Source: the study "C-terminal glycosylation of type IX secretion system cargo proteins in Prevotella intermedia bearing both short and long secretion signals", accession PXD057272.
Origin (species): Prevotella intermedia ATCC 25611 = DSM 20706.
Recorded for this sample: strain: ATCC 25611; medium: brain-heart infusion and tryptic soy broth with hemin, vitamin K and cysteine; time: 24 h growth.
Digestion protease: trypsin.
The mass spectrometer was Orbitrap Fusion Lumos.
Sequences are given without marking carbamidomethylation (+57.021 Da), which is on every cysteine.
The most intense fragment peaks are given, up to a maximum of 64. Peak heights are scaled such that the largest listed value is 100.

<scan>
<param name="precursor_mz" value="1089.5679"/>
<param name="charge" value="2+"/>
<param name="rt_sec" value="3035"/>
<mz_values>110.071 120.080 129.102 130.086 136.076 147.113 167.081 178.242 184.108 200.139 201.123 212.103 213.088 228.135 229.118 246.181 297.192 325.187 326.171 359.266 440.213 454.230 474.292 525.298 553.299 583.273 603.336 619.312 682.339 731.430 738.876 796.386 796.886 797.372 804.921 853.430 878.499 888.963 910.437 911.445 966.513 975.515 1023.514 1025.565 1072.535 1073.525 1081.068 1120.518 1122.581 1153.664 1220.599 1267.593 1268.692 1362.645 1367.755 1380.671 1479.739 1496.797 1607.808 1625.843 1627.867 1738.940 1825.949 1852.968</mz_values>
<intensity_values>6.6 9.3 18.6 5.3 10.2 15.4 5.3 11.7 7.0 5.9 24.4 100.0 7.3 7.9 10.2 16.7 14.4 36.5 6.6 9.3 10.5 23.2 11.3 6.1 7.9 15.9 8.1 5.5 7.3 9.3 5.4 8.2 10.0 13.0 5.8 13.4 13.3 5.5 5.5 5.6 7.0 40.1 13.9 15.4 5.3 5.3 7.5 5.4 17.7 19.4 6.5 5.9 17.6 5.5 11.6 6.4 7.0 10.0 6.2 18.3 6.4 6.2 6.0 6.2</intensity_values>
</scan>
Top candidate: DLPNIEEVDKFFKEDIVK
Confidence in the match: very strong, 99%
Other contenders: none in contention
Modifications: none
Chemical formula: C100H156N22O32
Intensity explained: 69%
Order not shown by the fragments: D1-L2
Labelled peaks:
- imm F, 120.080
- y1-H2O, 129.102
- y1-NH3, 130.086
- y1, 147.113
- internal-PN-CO, 184.108
- internal-NI-CO, 200.139
- a2, 201.123
- internal-PN, 212.103
- internal-NI, 228.135
- b2, 229.118
- y2, 246.181
- internal-LPN, 325.187
- b3, 326.171
- y3, 359.266
- b4, 440.213
- internal-PNIE, 454.230
- y4, 474.292
- b5, 553.299
- internal-PNIEE, 583.273
- y5, 603.336
- b6, 682.339
- y6, 731.430
- y7, 878.499
- y16-H2O 2+, 966.513
- y16 2+, 975.515
- y8, 1025.565
- y9, 1153.664
- y10, 1268.692
- y11, 1367.755
- y12, 1496.797
- y13, 1625.843
- y14, 1738.940
- y15, 1852.968